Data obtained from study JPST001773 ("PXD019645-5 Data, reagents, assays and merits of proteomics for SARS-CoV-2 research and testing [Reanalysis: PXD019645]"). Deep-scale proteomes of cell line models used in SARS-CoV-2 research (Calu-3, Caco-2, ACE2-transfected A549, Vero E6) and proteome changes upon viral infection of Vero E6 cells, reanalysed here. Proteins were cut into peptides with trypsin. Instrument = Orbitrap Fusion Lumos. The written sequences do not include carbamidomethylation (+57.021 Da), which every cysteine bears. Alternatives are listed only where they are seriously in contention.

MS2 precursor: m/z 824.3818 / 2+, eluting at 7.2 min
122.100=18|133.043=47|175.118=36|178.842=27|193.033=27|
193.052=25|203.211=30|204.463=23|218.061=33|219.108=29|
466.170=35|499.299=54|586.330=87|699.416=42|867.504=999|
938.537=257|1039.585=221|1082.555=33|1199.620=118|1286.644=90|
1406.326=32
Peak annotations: 133.043 C(cam) immonium | 175.118 y1 | 499.299 y5 | 586.330 y6 | 699.416 y7 | 867.504 y9 | 938.537 y10 | 1039.585 y11 | 1199.620 y12 | 1286.644 y13
Potential peptides:
#1 GSGCSCTAPALSGPVAR, probability 0.99
PTMs: only the fixed ones; Molecular formula: C65H110N22O24S2; Calculated mass: 1646.7505 Da; Error: -0.9 ppm; Intensity explained: 86%; Bond coverage: 9 of 16; Precursor neutral mass: 1646.749 Da